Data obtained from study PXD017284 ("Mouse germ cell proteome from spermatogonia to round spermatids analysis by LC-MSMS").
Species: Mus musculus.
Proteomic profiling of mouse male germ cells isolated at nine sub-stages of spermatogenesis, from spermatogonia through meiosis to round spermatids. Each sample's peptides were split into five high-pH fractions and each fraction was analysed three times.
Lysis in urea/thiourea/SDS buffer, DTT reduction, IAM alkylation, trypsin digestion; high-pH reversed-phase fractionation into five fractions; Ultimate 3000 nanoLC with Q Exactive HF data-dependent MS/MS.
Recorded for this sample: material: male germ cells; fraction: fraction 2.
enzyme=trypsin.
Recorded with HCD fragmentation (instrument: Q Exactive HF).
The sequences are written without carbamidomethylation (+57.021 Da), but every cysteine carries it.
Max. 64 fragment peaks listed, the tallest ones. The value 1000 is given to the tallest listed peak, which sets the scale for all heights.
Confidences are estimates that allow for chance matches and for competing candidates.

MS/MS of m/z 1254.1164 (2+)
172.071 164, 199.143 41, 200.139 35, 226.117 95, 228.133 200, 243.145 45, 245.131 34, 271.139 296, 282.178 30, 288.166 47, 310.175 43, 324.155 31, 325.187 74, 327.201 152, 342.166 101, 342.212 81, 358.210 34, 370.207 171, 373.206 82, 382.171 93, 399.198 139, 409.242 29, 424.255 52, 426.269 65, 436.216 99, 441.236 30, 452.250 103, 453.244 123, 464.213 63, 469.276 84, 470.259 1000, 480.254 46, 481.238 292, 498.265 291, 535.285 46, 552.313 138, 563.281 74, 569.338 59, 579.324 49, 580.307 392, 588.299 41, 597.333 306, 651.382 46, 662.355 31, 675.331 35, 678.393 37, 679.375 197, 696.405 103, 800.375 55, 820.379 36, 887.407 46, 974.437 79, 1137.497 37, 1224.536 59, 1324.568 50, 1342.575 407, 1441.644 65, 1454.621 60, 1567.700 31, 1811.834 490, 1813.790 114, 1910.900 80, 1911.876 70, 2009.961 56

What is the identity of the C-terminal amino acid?
The residue is lysine (K).

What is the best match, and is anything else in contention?
GNVQVVVPFLTESYSSSQDPPEK (98%)

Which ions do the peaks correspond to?
y4: 470.259
y16: 1811.834
b6-NH3: 580.307
b6: 597.333
b3: 271.139
b5-NH3: 481.238
b5: 498.265
internal VQ: 228.133
b7-NH3: 679.375
b2: 172.071
internal VQV: 327.201
b4: 399.198
y4-H2O: 452.250
b7: 696.405
b4-NH3: 382.171
y3: 373.206
y17: 1910.900
y9: 974.437
internal VQVV: 426.269
y13: 1454.621
a6: 569.338
y11: 1224.536
y18: 2009.961
y7: 800.375
b6-H2O: 579.324
b5-H2O: 480.254
y8: 887.407
a3: 243.145
internal PFLTE: 588.299
internal VV: 199.143
y10: 1137.497
b7-H2O: 678.393
internal PFLTES: 675.331
internal VQ-CO: 200.139
internal PFL: 358.210
internal PPE: 324.155
y14: 1567.700

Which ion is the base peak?
The signal at m/z 470.259 corresponds to y4, namely the last 4 residues (PPEK), charge 1+.

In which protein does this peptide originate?
Ubiquitin-like modifier-activating enzyme 1 Y (Uba1y, P31254), residues 604 to 626.